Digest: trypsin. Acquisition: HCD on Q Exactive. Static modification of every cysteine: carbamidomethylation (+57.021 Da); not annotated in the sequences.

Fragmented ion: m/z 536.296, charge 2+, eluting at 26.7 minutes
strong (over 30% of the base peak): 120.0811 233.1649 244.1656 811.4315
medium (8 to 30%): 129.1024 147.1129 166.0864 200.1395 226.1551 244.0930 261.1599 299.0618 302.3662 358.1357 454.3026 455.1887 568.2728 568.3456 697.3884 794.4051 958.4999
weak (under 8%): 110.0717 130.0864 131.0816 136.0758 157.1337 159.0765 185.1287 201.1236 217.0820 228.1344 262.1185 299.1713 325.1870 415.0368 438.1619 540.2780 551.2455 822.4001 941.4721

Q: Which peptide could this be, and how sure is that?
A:
1. LFNENPLPK [99%]

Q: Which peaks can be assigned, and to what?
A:
m/z 120.0811: Imm-F
m/z 129.1024: y1-H2O
m/z 130.0864: y1-NH3
m/z 147.1129: y1
m/z 226.1551: y2-H2O
m/z 233.1649: a2
m/z 244.0930: int(NE)
m/z 244.1656: y2
m/z 261.1599: b2
m/z 262.1185: int(FN)
m/z 325.1870: int(NPL)
m/z 358.1357: int(NEN)
m/z 454.3026: y4
m/z 455.1887: int(NENP)
m/z 568.3456: y5
m/z 697.3884: y6
m/z 794.4051: y7-NH3
m/z 811.4315: y7
m/z 941.4721: y8-NH3
m/z 958.4999: y8

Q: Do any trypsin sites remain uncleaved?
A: Count: 0.